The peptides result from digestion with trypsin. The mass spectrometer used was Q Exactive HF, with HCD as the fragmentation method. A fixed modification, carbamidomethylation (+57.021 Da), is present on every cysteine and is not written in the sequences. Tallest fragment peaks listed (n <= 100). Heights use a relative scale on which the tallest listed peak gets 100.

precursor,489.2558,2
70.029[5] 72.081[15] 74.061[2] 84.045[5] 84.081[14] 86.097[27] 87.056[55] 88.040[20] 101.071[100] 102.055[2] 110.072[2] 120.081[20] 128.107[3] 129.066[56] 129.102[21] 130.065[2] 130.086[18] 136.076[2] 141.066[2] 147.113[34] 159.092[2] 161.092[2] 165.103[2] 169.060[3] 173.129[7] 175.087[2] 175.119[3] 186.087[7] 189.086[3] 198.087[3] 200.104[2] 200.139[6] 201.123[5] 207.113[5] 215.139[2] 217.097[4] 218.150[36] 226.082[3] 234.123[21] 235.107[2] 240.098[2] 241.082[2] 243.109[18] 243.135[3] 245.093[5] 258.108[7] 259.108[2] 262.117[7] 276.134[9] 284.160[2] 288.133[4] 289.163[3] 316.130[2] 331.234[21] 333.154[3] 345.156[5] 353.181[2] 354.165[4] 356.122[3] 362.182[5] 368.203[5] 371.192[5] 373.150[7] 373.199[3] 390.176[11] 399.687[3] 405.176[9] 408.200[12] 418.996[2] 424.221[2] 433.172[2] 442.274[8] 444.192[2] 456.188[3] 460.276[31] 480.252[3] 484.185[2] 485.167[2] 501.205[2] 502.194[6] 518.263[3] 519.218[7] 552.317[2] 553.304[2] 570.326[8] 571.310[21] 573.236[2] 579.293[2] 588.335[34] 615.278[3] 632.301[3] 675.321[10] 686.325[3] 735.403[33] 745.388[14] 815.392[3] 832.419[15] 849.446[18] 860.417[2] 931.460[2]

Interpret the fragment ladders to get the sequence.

For the precursor at m/z 489.2558 in charge state 2+, the neutral mass is 976.497 Da.

y ions, from the C-terminus, starting at water plus a proton (19.018):
y1 147.113: +128.095 = K
y2 218.150: +71.037 = A
y3 331.234: +113.084 = L/I
y4 460.276: +129.042 = E
y5 588.335: +128.059 = Q
y6 735.403: +147.068 = F
y7 849.446: +114.043 = N
From the final y ion to the full peptide (MH+): 128.06 = possibly Q, or A + G

b fragments, read from the N-terminus, starting with one proton (1.007):
b ion 129.066: +128.059 = possibly Q, or A + G
b ion 243.109: +114.043 = N
b ion 390.176: +147.067 = F

The steps fix [128.059]NFQELAK, where a mass stands for residues that they leave open. L = Leu or Ile.

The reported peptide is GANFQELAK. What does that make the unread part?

128.059: GA, 128.059 by calculation
Calculated mass 976.498 Da; observed 976.497 Da.

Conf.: 99%
What each peak is:
y1+: 147.113
y2+: 218.150
y3+: 331.234
y4+: 460.276
y5+: 588.335
y6+: 735.403
y6++: 368.203
y7+: 849.446
b2+: 129.066
b3+: 243.109
b4+: 390.176
y1-H2O+: 129.102
y1-NH3+: 130.086
y2-H2O+: 200.139
y2-NH3+: 201.123
y5-H2O+: 570.326
y5-NH3+: 571.310
y7-NH3+: 832.419
b3-NH3+: 226.082
b4-NH3+: 373.150
b5-NH3+: 501.205
a2+: 101.071
a4+: 362.182
parent-H2O++: 480.252
int(AN): 186.087
int(EL-CO): 215.139
int(NF-CO): 234.123
int(QE-H2O): 240.098
int(EL): 243.135
int(QE): 258.108
int(NF): 262.117
int(FQ): 276.134
int(ANF): 333.154
int(QEL-H2O): 353.181
int(QEL): 371.192
int(FQE): 405.176
int(FQEL): 518.263
int(NFQE): 519.218
imm(E-H2O): 84.045
imm(K-NH3): 84.081
imm(L/I): 86.097
imm(N): 87.056
imm(E): 102.055
imm(F): 120.081